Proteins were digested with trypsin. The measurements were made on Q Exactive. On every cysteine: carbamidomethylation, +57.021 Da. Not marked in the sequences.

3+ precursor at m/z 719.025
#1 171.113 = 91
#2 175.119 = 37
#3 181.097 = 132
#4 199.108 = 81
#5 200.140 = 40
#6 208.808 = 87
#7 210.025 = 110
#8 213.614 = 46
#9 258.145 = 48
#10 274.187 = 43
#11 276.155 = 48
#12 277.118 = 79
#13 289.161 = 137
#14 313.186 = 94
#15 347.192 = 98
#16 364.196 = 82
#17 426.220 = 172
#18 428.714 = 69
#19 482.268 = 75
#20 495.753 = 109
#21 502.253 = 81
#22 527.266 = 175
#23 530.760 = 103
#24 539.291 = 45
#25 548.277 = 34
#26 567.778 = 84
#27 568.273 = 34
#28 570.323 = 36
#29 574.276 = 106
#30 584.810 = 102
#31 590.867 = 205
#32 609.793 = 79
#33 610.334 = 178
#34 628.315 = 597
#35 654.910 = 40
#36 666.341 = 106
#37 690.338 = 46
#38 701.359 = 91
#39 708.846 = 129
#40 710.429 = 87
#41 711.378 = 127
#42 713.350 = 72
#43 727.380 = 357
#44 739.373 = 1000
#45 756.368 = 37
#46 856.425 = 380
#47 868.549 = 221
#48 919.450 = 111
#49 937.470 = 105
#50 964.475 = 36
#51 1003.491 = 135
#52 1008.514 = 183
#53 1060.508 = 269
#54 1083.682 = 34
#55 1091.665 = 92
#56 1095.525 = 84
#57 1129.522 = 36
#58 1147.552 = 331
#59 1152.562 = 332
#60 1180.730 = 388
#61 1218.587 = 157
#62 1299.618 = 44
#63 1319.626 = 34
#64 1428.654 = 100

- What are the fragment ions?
  739.373  b7
628.315  y6
856.425  y8
727.380  y7
1152.562  b12
1147.552  y11
1060.508  y10
1008.514  b10
610.334  b6
527.266  y5
426.220  y4
1218.587  y12
289.161  y3
1003.491  y9
181.097  PT-H2O internal
708.846  y14^2
711.378  a7
919.450  b9-H2O
495.753  b10-H2O^2
574.276  y11^2
937.470  b9
530.760  y10^2
1428.654  b14
171.113  PT-CO internal
567.778  b12-H2O^2
1095.525  b11
364.196  y7^2
199.108  PT internal
502.253  y9^2
609.793  y12^2
277.118  FE internal
482.268  b4
713.350  p-NH3^3
428.714  y8^2
213.614  y4^2
539.291  b5
1299.618  b13
175.119  y1
1129.522  y11-H2O
548.277  b11^2
568.273  b12-NH3^2
1319.626  y13

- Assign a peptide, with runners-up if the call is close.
  RVPEGAEPTASGFEVTTHGGR
Probability correct: 99%
Next best: nothing close

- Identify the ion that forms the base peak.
  m/z 739.373 is identified as b7, representing the first 7 residues (RVPEGAE), charge 1+.

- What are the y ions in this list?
  y1, y3, y4, y5, y6, y7, y8, y9, y10, y11, y12, y13 and y14.

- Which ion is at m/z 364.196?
  You are looking at y7^2 at m/z 364.196, which corresponds to the last 7 residues (VTTHGGR), charge 2+.

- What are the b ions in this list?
  b4, b5, b6, b7, b9, b10, b11, b12, b13 and b14.